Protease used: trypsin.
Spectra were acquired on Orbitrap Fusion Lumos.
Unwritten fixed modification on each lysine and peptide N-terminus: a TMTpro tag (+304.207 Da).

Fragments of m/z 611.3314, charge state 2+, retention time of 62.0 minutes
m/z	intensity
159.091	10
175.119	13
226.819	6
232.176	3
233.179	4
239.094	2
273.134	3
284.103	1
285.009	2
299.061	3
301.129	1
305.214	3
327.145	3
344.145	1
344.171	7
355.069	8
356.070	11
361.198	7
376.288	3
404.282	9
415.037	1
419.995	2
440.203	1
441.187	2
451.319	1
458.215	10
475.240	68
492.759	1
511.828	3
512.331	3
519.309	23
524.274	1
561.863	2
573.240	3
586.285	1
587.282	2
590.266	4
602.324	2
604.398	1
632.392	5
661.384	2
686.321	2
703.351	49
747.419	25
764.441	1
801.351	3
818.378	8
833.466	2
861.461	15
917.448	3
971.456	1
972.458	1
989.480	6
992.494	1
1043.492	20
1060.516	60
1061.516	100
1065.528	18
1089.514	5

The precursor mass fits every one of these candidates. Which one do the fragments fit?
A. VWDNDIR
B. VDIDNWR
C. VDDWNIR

B (VDIDNWR).

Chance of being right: 0.99
Fragment assignments: 159.091 (imm W); 175.119 (y1); 273.134 (int(NW-CO)); 301.129 (int(NW)); 305.214 (whole tag); 344.145 (int(DID)); 344.171 (y2-NH3); 361.198 (y2); 376.288 (a1); 404.282 (b1); 458.215 (y3-NH3); 475.240 (y3); 519.309 (b2); 573.240 (y4-NH3); 590.266 (y4); 602.324 (precursor-H2O 2+); 604.398 (a3); 632.392 (b3); 686.321 (y5-NH3); 703.351 (y5); 747.419 (b4); 801.351 (y6-NH3); 818.378 (y6); 833.466 (a5); 861.461 (b5)